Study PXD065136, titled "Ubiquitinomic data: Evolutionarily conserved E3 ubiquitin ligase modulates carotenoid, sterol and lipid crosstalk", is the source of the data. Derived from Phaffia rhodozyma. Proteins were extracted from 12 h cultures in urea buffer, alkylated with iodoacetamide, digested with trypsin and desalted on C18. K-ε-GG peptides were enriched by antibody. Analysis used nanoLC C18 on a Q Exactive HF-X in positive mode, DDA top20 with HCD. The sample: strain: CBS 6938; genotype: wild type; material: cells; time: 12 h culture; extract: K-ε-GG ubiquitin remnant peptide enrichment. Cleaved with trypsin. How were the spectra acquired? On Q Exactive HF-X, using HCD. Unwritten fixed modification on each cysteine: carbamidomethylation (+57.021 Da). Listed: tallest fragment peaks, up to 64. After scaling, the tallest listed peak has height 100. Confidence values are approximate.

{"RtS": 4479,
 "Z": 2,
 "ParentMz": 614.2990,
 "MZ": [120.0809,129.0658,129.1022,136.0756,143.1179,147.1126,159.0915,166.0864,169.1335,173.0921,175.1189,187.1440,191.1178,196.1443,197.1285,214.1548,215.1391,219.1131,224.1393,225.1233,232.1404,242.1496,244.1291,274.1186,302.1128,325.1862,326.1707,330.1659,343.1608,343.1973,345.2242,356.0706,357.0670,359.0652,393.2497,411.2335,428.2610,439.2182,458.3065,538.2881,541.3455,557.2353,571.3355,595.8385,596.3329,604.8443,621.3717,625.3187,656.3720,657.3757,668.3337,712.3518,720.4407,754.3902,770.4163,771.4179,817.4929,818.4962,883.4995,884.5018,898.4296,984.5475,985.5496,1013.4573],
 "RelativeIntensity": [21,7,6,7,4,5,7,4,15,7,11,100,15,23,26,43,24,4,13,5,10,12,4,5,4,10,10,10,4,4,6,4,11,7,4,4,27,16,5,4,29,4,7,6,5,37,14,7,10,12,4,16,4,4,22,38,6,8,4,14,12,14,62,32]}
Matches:
1. TLDWSSVYEK 99%
Modified residues: none; Formula: C56H82N12O19; Matched intensity: 31%; Bonds covered: 7 of 9; Source protein: UDP-glucose 6-dehydrogenase (A0A0F7SRR8); Protein positions: 426-435; Taxon: Phaffia rhodozyma
Peak annotations: 147.1126 y1 +K, 439.2182 y3 +YE, 538.2881 y4 +V, 625.3187 y5 +S, 712.3518 y6 +S, 898.4296 y7 +W, 1013.4573 y8 +D, 215.1391 b2 +TL, 330.1659 b3 +D, 129.1022 y1-H2O, 197.1285 b2-H2O, 187.1440 a2, 136.0756 immonium Y, 159.0915 immonium W